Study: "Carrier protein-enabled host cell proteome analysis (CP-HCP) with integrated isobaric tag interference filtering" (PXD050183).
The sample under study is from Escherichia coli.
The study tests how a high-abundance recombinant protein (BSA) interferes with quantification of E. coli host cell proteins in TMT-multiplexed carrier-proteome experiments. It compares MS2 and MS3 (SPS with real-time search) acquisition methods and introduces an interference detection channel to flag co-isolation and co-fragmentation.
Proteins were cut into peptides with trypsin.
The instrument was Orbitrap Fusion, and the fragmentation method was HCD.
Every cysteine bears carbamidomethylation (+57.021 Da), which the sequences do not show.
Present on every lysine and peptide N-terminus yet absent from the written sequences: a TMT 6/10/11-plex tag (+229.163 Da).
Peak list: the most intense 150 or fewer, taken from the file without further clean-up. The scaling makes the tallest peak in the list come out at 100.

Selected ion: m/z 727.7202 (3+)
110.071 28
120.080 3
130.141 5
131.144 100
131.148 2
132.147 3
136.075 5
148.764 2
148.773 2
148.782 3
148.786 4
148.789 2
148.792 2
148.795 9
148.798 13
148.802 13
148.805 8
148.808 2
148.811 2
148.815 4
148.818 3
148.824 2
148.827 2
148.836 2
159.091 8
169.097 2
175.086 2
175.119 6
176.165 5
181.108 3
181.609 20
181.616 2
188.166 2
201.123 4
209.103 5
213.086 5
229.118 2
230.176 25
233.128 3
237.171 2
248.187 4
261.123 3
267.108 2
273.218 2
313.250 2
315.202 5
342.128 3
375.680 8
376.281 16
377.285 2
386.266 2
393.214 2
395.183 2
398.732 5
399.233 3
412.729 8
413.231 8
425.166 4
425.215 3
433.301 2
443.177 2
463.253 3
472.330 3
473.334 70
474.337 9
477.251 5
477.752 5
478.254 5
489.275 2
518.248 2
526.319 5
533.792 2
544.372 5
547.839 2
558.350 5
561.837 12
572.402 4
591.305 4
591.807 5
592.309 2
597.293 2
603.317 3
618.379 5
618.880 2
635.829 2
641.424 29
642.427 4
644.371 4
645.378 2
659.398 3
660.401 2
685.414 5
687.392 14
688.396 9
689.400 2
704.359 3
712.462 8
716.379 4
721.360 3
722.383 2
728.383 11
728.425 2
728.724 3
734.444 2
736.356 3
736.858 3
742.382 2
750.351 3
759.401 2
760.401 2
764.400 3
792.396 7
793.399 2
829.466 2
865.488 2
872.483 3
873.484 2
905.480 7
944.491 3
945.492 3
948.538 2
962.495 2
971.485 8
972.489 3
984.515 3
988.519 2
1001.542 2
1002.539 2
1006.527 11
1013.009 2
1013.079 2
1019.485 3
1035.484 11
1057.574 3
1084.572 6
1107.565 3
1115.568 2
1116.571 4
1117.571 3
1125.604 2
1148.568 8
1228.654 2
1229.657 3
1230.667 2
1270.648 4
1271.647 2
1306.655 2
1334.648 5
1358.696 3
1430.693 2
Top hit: TLNEHELDQLDNIIER (0.80)
Neutral mass: 2180.139 Da
Marked peaks: imm. H at 110.071; reporter at 130.141; reporter at 131.144; reporter at 131.148; reporter+i at 132.147; y(1) at 175.119; y(3)-H2O at 399.233; b(5)^2 at 412.729; b(5)^2+i at 413.231; b(6)^2 at 477.251; b(6)^2+i at 477.752; b(6)^2+2i at 478.254; b(7)^2 at 533.792; b(3) at 558.350; b(8)^2 at 591.305; b(8)^2+i at 591.807; b(8)^2+2i at 592.309; y(5) at 644.371; y(5)+i at 645.378; a(4) at 659.398; b(4) at 687.392; b(4)+i at 688.396; b(4)+2i at 689.400; y(6)-NH3 at 742.382; y(6) at 759.401; y(6)+i at 760.401; y(7) at 872.483; y(7)+i at 873.484; y(9) at 1115.568; y(10) at 1228.654